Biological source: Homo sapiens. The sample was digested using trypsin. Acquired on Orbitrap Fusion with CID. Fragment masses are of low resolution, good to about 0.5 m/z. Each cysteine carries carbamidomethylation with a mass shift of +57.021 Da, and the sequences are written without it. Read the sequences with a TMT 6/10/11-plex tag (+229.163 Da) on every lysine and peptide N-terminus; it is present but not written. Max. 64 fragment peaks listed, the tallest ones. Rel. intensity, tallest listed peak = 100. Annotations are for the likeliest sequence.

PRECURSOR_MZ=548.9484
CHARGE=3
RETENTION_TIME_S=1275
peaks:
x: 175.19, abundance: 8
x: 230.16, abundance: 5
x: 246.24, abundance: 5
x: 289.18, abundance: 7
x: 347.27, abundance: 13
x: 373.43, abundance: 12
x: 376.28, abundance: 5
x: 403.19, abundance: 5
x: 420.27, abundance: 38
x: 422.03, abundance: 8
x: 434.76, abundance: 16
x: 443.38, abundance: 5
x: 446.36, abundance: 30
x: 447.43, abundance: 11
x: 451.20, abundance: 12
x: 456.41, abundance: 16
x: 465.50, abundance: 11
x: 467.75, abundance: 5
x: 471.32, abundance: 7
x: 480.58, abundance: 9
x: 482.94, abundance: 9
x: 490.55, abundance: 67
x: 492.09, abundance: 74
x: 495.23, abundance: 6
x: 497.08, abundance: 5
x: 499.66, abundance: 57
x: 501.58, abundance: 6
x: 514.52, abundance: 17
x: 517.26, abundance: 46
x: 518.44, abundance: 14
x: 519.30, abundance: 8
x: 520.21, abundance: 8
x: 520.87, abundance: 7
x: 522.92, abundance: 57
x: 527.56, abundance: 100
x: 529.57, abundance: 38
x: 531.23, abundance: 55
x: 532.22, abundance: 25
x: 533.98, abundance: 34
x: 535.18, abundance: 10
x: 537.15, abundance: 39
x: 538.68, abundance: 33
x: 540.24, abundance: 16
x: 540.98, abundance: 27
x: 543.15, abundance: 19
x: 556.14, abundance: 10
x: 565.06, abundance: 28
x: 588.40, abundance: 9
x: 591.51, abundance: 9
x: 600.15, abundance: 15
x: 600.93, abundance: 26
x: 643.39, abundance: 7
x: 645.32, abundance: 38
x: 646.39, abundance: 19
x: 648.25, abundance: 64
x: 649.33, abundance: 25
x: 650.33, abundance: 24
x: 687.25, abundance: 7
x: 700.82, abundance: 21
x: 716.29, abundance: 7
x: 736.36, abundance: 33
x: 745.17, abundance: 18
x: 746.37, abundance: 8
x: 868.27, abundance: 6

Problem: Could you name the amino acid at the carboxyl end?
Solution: Arginine (R)

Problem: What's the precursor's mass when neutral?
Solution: Applying (m/z − 1.00728) × 3 yields 1643.823 Da.

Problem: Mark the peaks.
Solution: y(1)+ (175.19), y(2)+ (246.24), y(3)+ (347.27), y(4)+ (446.36), y(4)+ isotope (447.43), y(10)++ (451.20), y(11)++ (499.66), y(5)+ (517.26), y(5)+ isotope (518.44), b(8)++ (529.57), prec-H2O+++ (543.15), b(9)++ (565.06), y(6)+ (588.40), b(10)++ (600.15), y(7)+ (645.32), y(7)+ isotope (646.39), b(3)+ (648.25), b(3)+ isotope (649.33), b(12)++ (700.82), y(8)+ (716.29), b(13)++ (736.36), b(4)+ (745.17)

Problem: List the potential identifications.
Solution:
1) ECEPPSAGAAVTAR, 90%